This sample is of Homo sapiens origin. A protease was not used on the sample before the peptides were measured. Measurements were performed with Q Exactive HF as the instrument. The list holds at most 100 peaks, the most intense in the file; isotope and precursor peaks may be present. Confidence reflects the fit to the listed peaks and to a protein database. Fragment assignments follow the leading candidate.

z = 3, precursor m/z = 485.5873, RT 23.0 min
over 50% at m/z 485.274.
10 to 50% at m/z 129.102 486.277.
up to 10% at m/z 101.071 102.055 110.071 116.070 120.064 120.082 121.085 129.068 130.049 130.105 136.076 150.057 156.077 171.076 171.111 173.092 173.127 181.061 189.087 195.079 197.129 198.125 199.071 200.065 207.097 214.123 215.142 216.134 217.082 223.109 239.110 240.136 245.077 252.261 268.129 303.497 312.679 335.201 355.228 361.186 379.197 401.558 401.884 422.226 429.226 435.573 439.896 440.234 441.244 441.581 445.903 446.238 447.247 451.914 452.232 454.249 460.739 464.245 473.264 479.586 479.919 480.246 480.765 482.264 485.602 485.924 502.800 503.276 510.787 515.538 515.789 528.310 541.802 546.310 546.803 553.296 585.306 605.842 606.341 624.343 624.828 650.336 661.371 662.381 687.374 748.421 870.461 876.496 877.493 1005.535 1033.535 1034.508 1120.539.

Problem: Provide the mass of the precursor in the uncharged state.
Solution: Subtract 1.00728 from the m/z and multiply the result by 3: 1453.740 Da.

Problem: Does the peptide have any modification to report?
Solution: No modification to report.

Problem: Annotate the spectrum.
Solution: y1-H2O = 102.055 | y1 = 120.064 | Y immonium = 136.076 | y2-H2O = 189.087 | y2 = 207.097 | a2 = 217.082 | b2 = 245.077 | b5-H2O 2+ = 312.679 | b6 2+ = 379.197 | y4 = 422.226 | y11 3+ = 447.247 | precursor-H2O 3+ = 479.586 | precursor-NH3 3+ = 479.919 | y9 2+ = 541.802 | y10 2+ = 605.842 | y10 2+ M+1 = 606.341 | b5-H2O = 624.343 | b10 2+ = 624.828 | y11-H2O 2+ = 661.371 | b7 = 870.461 | a8 = 1005.535 | b8 = 1033.535

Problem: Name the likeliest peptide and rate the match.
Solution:
#1 DEKLRDLYSKST (near certain)